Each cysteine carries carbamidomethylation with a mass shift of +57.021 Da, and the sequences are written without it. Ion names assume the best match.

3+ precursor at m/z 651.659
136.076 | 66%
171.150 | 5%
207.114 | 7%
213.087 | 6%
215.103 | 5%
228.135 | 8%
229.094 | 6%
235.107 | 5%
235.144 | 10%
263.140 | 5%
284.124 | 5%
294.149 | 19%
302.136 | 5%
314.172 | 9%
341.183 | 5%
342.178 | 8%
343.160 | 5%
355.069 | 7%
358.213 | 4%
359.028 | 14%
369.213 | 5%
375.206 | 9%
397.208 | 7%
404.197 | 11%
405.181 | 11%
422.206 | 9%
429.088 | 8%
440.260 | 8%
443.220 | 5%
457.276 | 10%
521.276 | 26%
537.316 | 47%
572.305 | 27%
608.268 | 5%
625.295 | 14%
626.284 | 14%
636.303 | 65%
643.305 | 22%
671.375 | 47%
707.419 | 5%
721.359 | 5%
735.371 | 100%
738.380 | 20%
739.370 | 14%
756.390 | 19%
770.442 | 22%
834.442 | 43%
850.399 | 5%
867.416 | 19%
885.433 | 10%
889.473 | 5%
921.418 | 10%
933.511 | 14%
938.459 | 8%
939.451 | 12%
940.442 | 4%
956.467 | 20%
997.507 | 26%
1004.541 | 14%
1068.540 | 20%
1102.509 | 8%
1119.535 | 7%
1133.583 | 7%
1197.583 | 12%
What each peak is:
| m/z | ion |
|---|---|
| 735.371 | y6+ |
| 136.076 | immonium Y |
| 636.303 | y5+ |
| 671.375 | y6-CH4SO+ |
| 834.442 | y7+ |
| 572.305 | y5-CH4SO+ |
| 521.276 | y4+ |
| 997.507 | y8+ |
| 643.305 | b6+ |
| 770.442 | y7-CH4SO+ |
| 1068.540 | y9+ |
| 956.467 | b9+ |
| 738.380 | b7-H2O+ |
| 867.416 | b8-H2O+ |
| 294.149 | y2+ |
| 756.390 | b7+ |
| 739.370 | b7-NH3+ |
| 625.295 | b6-H2O+ |
| 1004.541 | y9-CH4SO+ |
| 933.511 | y8-CH4SO+ |
| 626.284 | b6-NH3+ |
| 939.451 | b9-NH3+ |
| 1197.583 | y10+ |
| 405.181 | y3-NH3+ |
| 404.197 | y3-H2O+ |
| 457.276 | y4-CH4SO+ |
| 885.433 | b8+ |
| 235.144 | int YV-CO |
| 422.206 | y3+ |
| 314.172 | int LEA |
| 938.459 | b9-H2O+ |
| 342.178 | int LNN |
| 1102.509 | b10-NH3+ |
| 228.135 | int LN |
| 1133.583 | y10-CH4SO+ |
| 397.208 | b4-H2O+ |
| 207.114 | int AY-CO |
| 1119.535 | b10+ |
| 213.087 | b2-H2O+ |
| 229.094 | int NN |
| 284.124 | b3-H2O+ |
| 263.140 | int YV |
| 343.160 | int DVQ |
| 302.136 | b3+ |
| 235.107 | int AY |
| 215.103 | int VD |
Likeliest peptide: ETALNNLEAYVVDVQM[Oxidation]K [firm]
Elemental formula: C84H137N21O30S
Monoisotopic mass: 1951.9561 Da
Share of listed intensity explained: 84%
Bond coverage: 11 of 16
Order taken from the database: E1-A3, L4-N6, M16-K17

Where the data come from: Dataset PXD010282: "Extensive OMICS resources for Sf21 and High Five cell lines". The study's record names Spodoptera frugiperda and Trichoplusia ni. The sample: strain: High Five; material: cells; extract: tryptic peptides, high pH reversed-phase prefractionated; method: MaxQuant Andromeda peak list, HCD FTMS. Protein digestion was performed with trypsin. Processing: isotope clusters collapsed and converted to charge 1; other peaks left as measured.